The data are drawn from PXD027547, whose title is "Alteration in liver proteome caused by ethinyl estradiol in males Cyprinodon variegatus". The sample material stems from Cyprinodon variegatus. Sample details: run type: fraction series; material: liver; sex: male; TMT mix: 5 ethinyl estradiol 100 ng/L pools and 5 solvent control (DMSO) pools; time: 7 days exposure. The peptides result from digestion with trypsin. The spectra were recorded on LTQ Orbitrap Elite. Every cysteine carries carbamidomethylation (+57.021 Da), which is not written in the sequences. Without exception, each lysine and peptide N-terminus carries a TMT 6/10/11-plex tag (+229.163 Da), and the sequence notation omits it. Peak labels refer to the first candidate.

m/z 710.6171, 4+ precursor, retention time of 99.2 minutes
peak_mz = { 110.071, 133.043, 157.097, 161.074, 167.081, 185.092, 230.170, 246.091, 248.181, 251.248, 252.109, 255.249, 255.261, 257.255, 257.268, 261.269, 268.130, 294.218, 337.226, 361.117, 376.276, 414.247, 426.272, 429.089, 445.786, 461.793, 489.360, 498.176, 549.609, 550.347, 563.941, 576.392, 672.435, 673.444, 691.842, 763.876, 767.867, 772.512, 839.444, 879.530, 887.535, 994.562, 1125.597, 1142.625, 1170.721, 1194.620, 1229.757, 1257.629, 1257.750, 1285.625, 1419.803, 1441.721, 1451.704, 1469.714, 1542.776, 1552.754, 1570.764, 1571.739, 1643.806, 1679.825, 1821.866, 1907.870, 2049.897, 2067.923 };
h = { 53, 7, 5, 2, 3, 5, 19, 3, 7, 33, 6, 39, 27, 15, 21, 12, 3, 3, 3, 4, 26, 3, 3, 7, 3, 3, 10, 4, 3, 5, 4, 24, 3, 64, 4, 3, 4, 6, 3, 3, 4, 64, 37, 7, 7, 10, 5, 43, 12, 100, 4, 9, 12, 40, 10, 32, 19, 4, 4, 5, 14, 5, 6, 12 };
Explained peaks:
- y1, 376.276
- y2, 489.360
- y3, 576.392
- y4, 673.444
- y4^2, 337.226
- y5, 772.512
- y6, 887.535
- b1^2, 294.218
- b3, 879.530
- b4, 994.562
- b5, 1125.597
- b6, 1285.625
- b7^2, 691.842
- b8, 1469.714
- b9, 1570.764
- b11, 1821.866
- b13, 2067.923
- b8-H2O, 1451.704
- b9-H2O, 1552.754
- a6, 1257.629
- a8, 1441.721
- a9, 1542.776
- int PS-CO, 157.097
- int PS-H2O, 167.081
- int PS, 185.092
- int NM, 246.091
- int HN, 252.109
- int NMD, 361.117
- int HNMD, 498.176
- H immonium, 110.071
- C(cam) immonium, 133.043
- cleaved tag, 230.170
ID: KYEDMCPSTHNMDVPSIK
Reliability: firm
Also possible: none found
Chemical formula: C114[13C]12H202N27[15N]3O37S3
Calculated monoisotopic mass: 2838.4323 Da
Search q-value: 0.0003
Protein match: Eukaryotic translation initiation factor 5A (A0A3Q2D3X4)
Protein's organism: Cyprinodon variegatus
Observed mass: 2838.439 Da
Order not shown by the fragments: Y2-E3, H10-N11